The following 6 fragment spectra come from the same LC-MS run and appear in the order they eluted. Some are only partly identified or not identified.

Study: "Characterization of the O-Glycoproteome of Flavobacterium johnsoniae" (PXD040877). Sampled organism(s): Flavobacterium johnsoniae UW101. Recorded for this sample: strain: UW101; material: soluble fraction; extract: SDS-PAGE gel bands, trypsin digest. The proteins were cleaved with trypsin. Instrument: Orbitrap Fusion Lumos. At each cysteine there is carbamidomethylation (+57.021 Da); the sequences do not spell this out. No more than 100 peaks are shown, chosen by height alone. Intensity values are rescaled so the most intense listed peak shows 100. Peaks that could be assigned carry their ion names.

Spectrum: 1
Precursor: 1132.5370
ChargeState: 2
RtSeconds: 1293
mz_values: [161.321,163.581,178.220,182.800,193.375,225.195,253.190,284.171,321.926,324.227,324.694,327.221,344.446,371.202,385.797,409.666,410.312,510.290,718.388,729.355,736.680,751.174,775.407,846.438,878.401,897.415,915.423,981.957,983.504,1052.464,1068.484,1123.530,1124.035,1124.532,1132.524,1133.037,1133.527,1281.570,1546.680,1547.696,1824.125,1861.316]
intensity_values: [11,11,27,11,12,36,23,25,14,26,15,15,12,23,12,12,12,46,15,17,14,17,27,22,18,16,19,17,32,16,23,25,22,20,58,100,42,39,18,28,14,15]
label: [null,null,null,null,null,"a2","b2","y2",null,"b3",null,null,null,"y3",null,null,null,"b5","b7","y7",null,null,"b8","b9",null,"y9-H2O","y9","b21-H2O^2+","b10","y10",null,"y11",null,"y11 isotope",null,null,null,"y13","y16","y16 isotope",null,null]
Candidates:
1) (+26)-ILAADAHGAHGTAHGESAEASHK	90%
Modified residues: an acetaldehyde adduct on the N-terminus
Monoisotopic mass: 2263.0730 Da
Mass error: -6.0 ppm
Share of listed intensity explained: 50%
Backbone bonds with an ion: 13 of 22

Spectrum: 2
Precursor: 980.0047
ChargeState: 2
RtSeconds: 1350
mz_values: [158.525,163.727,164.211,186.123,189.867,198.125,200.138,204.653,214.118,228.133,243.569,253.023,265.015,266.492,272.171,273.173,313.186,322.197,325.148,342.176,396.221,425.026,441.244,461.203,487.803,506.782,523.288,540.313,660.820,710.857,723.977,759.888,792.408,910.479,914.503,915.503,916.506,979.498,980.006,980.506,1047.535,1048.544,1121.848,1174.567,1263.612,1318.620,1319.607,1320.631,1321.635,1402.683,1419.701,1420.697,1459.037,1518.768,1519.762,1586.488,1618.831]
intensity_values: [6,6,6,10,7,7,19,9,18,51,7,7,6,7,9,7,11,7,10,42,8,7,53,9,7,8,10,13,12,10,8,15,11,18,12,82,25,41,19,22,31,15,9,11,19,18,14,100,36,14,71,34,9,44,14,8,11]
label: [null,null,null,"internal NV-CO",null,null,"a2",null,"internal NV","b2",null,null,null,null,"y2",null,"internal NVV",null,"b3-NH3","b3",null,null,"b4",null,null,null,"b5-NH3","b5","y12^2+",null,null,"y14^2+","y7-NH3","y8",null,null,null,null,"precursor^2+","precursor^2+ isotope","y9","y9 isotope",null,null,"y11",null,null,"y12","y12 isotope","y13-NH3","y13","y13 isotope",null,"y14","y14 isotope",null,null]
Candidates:
1) NLNVVVGSEHTH(ox)GAQKPR	65%

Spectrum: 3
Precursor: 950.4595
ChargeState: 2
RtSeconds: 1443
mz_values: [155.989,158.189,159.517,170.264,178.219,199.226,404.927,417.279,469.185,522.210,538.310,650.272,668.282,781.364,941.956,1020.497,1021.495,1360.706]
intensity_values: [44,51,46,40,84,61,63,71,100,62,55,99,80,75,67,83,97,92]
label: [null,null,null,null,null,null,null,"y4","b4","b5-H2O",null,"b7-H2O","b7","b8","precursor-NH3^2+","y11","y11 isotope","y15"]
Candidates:
1) (ac)-TMGHAGAIVGGSDDTAAAKK	40%

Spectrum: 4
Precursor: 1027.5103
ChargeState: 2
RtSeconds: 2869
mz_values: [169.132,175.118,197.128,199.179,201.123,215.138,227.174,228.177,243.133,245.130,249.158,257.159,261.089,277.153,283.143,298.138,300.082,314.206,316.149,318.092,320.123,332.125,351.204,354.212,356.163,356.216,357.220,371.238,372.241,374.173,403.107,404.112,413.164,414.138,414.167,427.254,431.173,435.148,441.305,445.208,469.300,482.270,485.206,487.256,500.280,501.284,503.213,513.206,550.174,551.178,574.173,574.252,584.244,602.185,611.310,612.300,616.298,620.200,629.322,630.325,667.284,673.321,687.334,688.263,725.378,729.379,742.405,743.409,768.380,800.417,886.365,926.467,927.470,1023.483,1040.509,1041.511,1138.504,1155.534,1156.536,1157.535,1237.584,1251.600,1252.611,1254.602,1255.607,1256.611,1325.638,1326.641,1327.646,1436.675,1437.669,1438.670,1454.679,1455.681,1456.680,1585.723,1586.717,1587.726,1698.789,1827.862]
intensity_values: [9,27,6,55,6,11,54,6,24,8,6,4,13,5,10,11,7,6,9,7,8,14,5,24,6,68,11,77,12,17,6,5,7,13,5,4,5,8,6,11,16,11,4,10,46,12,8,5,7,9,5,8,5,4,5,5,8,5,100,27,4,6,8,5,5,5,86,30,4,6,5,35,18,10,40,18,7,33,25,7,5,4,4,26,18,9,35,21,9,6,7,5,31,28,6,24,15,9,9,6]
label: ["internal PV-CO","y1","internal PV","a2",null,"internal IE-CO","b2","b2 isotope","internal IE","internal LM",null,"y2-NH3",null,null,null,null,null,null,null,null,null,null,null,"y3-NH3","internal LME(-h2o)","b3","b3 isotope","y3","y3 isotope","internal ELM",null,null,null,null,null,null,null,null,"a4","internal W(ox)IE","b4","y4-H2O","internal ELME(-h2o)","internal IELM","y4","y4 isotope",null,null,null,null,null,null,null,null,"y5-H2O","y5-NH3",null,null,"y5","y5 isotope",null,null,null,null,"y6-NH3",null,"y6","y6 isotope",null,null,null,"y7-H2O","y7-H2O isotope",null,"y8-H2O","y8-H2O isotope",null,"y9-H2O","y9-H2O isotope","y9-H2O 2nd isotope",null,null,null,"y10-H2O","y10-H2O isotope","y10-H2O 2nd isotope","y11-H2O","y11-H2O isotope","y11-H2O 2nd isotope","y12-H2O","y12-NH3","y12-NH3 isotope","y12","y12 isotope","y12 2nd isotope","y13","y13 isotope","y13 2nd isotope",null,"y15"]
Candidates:
1) IIELME(-h2o)AVDNW(ox)IEEPVR	90%
Modified residues: dehydration on E6 and oxidation on W11
Molecular formula: C92H144N22O29S
Monoisotopic mass: 2053.0190 Da
Mass error: -6.3 ppm
Share of listed intensity explained: 80%
Backbone bonds with an ion: 9 of 16

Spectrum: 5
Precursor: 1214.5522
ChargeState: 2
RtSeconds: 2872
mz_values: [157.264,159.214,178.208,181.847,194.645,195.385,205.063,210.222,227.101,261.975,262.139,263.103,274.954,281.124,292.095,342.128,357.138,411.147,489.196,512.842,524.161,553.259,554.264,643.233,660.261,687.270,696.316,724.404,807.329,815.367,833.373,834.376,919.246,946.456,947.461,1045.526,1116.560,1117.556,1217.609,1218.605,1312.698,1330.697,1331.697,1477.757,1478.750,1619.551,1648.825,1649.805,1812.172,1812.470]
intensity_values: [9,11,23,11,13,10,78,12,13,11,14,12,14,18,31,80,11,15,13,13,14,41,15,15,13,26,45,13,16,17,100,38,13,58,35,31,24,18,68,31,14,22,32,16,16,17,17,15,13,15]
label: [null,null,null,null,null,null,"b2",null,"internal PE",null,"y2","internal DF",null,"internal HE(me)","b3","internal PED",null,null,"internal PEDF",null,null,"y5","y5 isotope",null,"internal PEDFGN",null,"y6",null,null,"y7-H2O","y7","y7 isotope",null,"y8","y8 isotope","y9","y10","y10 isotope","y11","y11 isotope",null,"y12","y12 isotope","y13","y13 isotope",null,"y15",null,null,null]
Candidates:
1) M(ox)GSPEDFGNFITAVIHE(me)GSFDK	90%
Modified residues: oxidation on M1 and methylation on E17
Molecular formula: C108H158N26O36S
Monoisotopic mass: 2427.1053 Da
Mass error: -6.4 ppm
Share of listed intensity explained: 73%
Backbone bonds with an ion: 13 of 21

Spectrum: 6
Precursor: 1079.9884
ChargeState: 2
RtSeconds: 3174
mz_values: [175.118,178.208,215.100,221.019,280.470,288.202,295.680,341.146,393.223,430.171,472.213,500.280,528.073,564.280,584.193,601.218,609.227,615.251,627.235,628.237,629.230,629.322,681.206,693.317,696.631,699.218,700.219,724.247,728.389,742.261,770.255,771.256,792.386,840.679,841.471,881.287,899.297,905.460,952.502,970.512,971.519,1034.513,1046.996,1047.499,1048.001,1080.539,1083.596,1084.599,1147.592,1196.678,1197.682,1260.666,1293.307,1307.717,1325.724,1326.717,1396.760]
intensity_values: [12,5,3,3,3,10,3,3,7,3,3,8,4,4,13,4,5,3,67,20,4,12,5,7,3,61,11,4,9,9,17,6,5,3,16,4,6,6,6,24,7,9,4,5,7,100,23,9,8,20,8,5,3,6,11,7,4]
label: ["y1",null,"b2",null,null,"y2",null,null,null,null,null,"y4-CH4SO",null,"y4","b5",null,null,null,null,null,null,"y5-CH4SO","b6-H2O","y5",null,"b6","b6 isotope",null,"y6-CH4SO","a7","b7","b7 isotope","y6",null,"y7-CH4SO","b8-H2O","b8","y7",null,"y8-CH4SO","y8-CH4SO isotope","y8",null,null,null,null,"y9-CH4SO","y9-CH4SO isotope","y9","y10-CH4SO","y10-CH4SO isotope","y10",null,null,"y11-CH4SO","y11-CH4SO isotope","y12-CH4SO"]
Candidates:
1) VDMVDDAELLELVEM(ox)EIR plus an aluminium ion in place of three protons (+23.958 Da), site not determined	90%